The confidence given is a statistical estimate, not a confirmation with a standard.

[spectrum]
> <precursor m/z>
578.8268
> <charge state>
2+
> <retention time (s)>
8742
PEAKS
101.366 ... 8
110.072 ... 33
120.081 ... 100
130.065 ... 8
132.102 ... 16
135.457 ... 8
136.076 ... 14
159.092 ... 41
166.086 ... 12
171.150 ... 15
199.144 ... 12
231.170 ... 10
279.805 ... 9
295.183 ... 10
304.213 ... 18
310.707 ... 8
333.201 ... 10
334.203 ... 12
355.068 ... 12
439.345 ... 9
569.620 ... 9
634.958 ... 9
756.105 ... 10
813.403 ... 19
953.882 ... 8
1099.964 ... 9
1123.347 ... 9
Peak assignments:
- y1, 132.10
- y2, 231.17
- b2, 199.14
- b7, 813.40
- a2, 171.15
Likeliest peptide: VVIEDEQLVL
Probability correct: 0.85
Elemental formula: C52H89N11O18
Monoisotopic mass: 1155.6387 Da
Precursor error: +0.3 ppm
Matched intensity: 16%
Cleavages seen: 4 of 9
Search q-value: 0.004
From protein: Twinfilin-2 (TWF2, Q6IBS0)
Protein positions: 30-39
Species: Homo sapiens
Neutral mass: 1155.639 Da
Residues whose order the peaks leave open: I3-Q7

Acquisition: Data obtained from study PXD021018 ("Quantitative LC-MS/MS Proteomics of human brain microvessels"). Source organism: Homo sapiens. Label-free quantitative proteomics of microvessels isolated from human brain samples to measure drug-metabolizing enzymes, transporters and other proteins for use in physiologically based pharmacokinetic models. The samples are individual donor brains. The sample: material: brain microvessels; extract: tryptic peptides (FASP). For digestion, trypsin was used. The mass spectrometer used was Q Exactive HF, with HCD as the fragmentation method.